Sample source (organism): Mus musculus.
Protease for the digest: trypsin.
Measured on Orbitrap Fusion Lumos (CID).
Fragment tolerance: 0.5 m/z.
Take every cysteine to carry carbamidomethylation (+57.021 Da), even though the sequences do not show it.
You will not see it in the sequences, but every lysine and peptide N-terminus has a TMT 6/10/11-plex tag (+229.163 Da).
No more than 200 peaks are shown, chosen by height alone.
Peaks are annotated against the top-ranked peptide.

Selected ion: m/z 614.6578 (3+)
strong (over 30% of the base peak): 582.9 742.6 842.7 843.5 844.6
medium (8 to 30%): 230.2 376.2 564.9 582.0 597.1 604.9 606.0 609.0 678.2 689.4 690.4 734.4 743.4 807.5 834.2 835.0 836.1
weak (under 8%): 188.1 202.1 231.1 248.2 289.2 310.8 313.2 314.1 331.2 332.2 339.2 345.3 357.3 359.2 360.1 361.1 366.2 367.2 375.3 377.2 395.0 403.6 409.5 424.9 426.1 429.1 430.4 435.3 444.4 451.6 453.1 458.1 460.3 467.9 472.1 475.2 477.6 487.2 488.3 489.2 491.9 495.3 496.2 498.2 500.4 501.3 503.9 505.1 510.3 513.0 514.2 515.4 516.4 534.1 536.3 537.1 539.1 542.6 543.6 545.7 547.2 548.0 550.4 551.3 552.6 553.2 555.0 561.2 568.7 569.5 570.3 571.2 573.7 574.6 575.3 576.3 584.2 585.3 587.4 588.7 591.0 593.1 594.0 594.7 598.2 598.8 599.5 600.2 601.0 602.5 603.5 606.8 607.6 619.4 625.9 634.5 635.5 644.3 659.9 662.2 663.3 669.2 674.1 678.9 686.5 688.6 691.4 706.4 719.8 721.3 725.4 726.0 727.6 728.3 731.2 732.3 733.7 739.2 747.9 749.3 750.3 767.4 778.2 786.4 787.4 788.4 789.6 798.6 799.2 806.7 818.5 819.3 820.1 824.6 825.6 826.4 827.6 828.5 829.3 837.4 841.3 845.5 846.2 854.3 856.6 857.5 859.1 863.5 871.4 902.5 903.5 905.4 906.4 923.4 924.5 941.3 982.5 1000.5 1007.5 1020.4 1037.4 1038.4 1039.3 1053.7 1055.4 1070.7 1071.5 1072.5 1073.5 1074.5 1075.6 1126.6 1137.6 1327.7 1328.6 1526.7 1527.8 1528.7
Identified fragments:
m/z 376.2: y1
m/z 591.0: y9^2
m/z 678.2: y11^2
m/z 742.6: y12^2
m/z 488.3: b2
m/z 575.3: b3
m/z 662.2: b4
m/z 749.3: b5
m/z 923.4: b7
m/z 1037.4: b8
m/z 568.7: b9^2
m/z 515.4: y2-NH3
m/z 689.4: y4-NH3
m/z 787.4: y5-H2O
m/z 582.0: y9-H2O^2
m/z 731.2: b5-H2O
m/z 905.4: b7-H2O
m/z 331.2: a1
m/z 609.0: prec-H2O^3
m/z 377.2: y1 13C
m/z 489.2: b2 13C
m/z 516.4: y2-NH3 13C
m/z 576.3: b3 13C
m/z 690.4: y4-NH3 13C
m/z 750.3: b5 13C
m/z 788.4: y5-H2O 13C
m/z 906.4: b7-H2O 13C
m/z 924.5: b7 13C
m/z 1038.4: b8 13C
Peptide matches:
  EESSSSSNVSSRK	0.99
Molecular formula: C68[13C]8H130N20[15N]2O30
Calculated monoisotopic mass: 1840.9532 Da
Mass error: -0.9 ppm
Explained intensity: 23%
Cleavages seen: 9 of 12
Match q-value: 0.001
From protein: Transcription elongation factor A protein 1 (Tcea1, P10711)
Location: 105-117